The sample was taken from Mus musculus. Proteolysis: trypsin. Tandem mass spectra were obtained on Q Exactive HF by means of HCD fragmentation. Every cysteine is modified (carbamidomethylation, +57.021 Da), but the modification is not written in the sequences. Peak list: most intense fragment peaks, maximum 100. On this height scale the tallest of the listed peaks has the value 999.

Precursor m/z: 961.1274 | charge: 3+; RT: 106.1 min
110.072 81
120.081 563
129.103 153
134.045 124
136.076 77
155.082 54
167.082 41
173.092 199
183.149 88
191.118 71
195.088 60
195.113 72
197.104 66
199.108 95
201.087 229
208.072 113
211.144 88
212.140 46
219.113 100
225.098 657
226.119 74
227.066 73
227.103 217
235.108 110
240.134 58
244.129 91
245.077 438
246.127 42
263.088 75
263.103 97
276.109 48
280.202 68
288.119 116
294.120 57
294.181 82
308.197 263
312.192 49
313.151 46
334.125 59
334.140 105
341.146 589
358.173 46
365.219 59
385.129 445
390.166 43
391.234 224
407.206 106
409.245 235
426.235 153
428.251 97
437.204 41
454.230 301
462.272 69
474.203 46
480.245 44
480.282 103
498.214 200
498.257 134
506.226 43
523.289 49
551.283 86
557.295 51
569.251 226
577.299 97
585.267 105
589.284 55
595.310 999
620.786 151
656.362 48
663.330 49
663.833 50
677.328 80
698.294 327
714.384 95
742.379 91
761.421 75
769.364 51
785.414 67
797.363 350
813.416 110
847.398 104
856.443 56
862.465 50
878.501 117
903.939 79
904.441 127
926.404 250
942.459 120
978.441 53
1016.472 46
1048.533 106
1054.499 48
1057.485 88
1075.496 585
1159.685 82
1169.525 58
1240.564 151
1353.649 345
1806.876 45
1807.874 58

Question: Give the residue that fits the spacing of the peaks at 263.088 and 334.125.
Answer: The separation is 71.037, consistent with alanine (A) at residue mass 71.037.

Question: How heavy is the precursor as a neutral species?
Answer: 2880.360 Da, i.e. (m/z − 1.00728) × 3.

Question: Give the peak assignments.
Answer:
y1 134.045
y2 263.088
y3 334.125
y9 978.441
y10 1075.496
b2 225.098
b3 385.129
b4 498.214
b5 569.251
b6 698.294
b7 797.363
b8 926.404
b9 1054.499
b10 1169.525
b10^2 585.267
b11 1240.564
b11^2 620.786
b12 1353.649
b12^2 677.328
b15^2 847.398
b16 1806.876
b16^2 903.939
y2-H2O 245.077
y10-H2O 1057.485
b19-H2O^2 1048.533
a2 197.104
a7 769.364
int. TA-H2O 155.082
int. TA 173.092
int. IP-CO 183.149
int. FA-CO 191.118
int. PP 195.113
int. PE-CO 199.108
int. AE 201.087
int. IP 211.144
int. FA 219.113
int. PE 227.103
int. DF-CO 235.108
int. KD 244.129
int. DF 263.103
int. TAD 288.119
int. PLT-H2O 294.181
int. LPP 308.197
int. PLT 312.192
int. ADF 334.140
int. PEN 341.146
int. PPLT 409.245
int. KDAI 428.251
int. IPEN 454.230
int. CIAE 474.203
int. PPLTA 480.282
int. PLTAD 498.257
int. PENLP 551.283
int. PPLTAD 595.310
imm H 110.072
imm F 120.081
b16^2 iso1 904.441
b16 iso1 1807.874

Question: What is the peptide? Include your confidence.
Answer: SHCIAEVEKDAIPENLPPLTADFAED
Estimated probability: 99%

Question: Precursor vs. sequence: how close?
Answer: Error +4.0 ppm vs. calculated m/z 961.1235.